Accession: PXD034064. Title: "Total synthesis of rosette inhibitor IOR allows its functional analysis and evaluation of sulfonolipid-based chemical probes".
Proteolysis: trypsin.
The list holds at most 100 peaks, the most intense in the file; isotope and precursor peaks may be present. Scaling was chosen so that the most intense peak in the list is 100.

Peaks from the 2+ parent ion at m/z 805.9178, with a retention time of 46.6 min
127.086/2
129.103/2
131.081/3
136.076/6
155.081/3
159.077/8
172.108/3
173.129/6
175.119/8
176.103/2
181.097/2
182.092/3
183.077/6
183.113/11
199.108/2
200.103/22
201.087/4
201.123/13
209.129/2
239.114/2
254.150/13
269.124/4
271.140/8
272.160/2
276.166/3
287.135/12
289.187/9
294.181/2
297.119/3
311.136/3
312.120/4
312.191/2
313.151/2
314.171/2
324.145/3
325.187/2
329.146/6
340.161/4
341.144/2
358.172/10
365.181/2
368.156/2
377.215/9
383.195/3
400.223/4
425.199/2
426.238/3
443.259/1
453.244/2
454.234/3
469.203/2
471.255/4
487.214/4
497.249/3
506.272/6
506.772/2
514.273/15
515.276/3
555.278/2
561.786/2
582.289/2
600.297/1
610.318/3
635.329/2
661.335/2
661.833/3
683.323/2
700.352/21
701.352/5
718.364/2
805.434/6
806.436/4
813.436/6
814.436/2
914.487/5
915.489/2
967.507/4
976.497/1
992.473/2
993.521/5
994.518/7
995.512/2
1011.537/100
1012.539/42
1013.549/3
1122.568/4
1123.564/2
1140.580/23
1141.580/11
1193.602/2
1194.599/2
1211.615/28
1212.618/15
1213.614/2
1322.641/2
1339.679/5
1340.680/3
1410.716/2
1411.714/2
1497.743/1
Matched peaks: y1 at 175.119, y2 at 276.166, y3 at 377.215, y4 at 514.273, y5 at 700.352, y6 at 813.436, y7 at 914.487, y8 at 1011.537, y8++ at 506.272, y9 at 1140.580, y10 at 1211.615, y11 at 1339.679, y12 at 1410.716, y13 at 1497.743, b2 at 201.123, b3 at 272.160, b4 at 400.223, b5 at 471.255, b6 at 600.297, y4-NH3 at 497.249, y5-NH3 at 683.323, y8-H2O at 993.521, y8-NH3 at 994.518, y9-H2O at 1122.568, y9-H2O++ at 561.786, y10-H2O at 1193.602, y10-NH3 at 1194.599, y11-NH3 at 1322.641, y11-H2O++ at 661.335, y11-NH3++ at 661.833, b2-H2O at 183.113, b3-H2O at 254.150, b4-NH3 at 383.195, b5-H2O at 453.244, b5-NH3 at 454.234, b6-H2O at 582.289, a2 at 173.129, a5 at 443.259, int. SA-CO at 131.081, int. SA at 159.077, int. AQ-CO at 172.108, int. PT-H2O at 181.097, int. AE-H2O at 183.077, int. PT at 199.108, int. AQ at 200.103, int. AE at 201.087, int. HT at 239.114, int. SAQ-H2O at 269.124, int. AQA at 271.140, int. SAQ at 287.135, int. PTI-H2O at 294.181, int. QAE-H2O at 311.136, int. PTI at 312.191, int. WH at 324.145, int. QAE at 329.146, int. HTT at 340.161, int. SAQA at 358.172, int. PTIWH at 635.329, y8++ M+1 at 506.772, y4 M+1 at 515.276, y5 M+1 at 701.352, y6 M+1 at 814.436, y7 M+1 at 915.489, y8 M+1 at 1012.539, y8 M+2 at 1013.549, y9-H2O M+1 at 1123.564, y9 M+1 at 1141.580, y10 M+1 at 1212.618, y10 M+2 at 1213.614, y11 M+1 at 1340.680, y12 M+1 at 1411.714
Candidate sequences:
  LSAQAEPTIWHTTR 99%
Precursor error: -0.1 ppm | Matched intensity: 86% | Bond coverage: 13 of 13 | Protein: phosphoenolpyruvate carboxykinase (ATP) (PTSG_03233, F2U4L5) | Protein positions: 309-322 | Organism: Salpingoeca rosetta | Order not shown by the fragments: none